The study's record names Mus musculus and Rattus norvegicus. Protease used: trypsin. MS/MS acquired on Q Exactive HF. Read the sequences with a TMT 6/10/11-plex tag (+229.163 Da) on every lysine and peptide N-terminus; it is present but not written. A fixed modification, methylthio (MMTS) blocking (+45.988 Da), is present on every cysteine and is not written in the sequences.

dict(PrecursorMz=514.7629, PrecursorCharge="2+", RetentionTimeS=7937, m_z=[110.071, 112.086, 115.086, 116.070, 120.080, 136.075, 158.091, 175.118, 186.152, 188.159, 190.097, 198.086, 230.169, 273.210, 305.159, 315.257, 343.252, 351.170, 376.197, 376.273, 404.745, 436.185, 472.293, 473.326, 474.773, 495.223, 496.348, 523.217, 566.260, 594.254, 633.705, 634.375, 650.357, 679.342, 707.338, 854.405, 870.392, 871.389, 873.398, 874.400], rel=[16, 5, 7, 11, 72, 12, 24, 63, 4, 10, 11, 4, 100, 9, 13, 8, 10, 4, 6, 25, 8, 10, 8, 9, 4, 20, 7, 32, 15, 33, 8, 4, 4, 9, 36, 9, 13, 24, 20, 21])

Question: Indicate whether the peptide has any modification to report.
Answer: No, none.

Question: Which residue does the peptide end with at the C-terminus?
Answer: Arginine (R).

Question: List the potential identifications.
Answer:
1. CGSALFR: 0.99

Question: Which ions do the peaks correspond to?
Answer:
  230.169 intact tag
  120.080 imm F
  175.118 y1
  707.338 b5
  594.254 b4
  523.217 b3
  158.091 y1-NH3
  495.223 a3
  566.260 a4
  305.159 y2-NH3
  436.185 b2
  854.405 b6
  679.342 a5
  112.086 imm R-NH3
  351.170 a1
  650.357 y6

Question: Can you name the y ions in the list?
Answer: y1 and y6.

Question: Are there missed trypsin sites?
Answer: Missed cleavages: none.

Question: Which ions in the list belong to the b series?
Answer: b2, b3, b4, b5 and b6.